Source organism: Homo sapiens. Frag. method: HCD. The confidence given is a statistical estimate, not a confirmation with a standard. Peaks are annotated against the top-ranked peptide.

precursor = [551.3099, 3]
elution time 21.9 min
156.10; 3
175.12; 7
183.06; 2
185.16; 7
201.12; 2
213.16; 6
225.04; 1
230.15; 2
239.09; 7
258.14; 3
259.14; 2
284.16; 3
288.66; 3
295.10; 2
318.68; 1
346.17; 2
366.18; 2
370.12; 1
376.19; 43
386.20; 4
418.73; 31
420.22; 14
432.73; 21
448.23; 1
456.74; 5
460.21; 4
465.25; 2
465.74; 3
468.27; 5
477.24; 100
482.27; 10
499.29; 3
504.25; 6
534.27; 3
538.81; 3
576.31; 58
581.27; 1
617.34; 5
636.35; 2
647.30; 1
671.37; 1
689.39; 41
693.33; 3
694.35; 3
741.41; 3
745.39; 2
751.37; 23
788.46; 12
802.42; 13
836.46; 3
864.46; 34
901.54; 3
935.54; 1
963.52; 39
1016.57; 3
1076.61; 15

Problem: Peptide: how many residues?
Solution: Length: 15 residues.

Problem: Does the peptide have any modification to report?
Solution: Yes. What should be reported: acetylation on the N-terminus.

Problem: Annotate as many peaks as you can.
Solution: y1+ = 175.12; IV-CO internal = 185.16; IV internal = 213.16; a2+ = 230.15; b2+ = 258.14; y2-NH3+ = 259.14; y6++ = 288.66; b5++ = 318.68; y3-NH3+ = 346.17; IHD internal = 366.18; b6++ = 376.19; b3+ = 386.20; y4+ = 420.22; b7++ = 432.73; y5-NH3+ = 460.21; HDIV internal = 465.25; y5+ = 477.24; b8++ = 482.27; b4+ = 499.29; b9++ = 538.81; y6+ = 576.31; b5+ = 636.35; y7+ = 689.39; y14++ = 741.41; b6+ = 751.37; y8+ = 788.46; a7+ = 836.46; b7+ = 864.46; y9+ = 901.54; a8+ = 935.54; b8+ = 963.52; y10+ = 1016.57; b9+ = 1076.61

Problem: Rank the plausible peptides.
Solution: {"[+42.0106]-KSQIHDIVLVGGSTR": 0.99}

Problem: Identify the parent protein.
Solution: Heat shock cognate 71 kDa protein (HSPA8, P11142), residues 328 to 342.

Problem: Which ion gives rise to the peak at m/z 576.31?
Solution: The ion at m/z 576.31 is y6+, corresponding to the last 6 residues (VGGSTR), charge 1+.

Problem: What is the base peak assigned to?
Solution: m/z 477.24 = y5+; the last 5 residues (GGSTR), charge 1+.

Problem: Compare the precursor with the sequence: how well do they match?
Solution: Since the calculated m/z is 551.3090, the error works out to +1.5 ppm.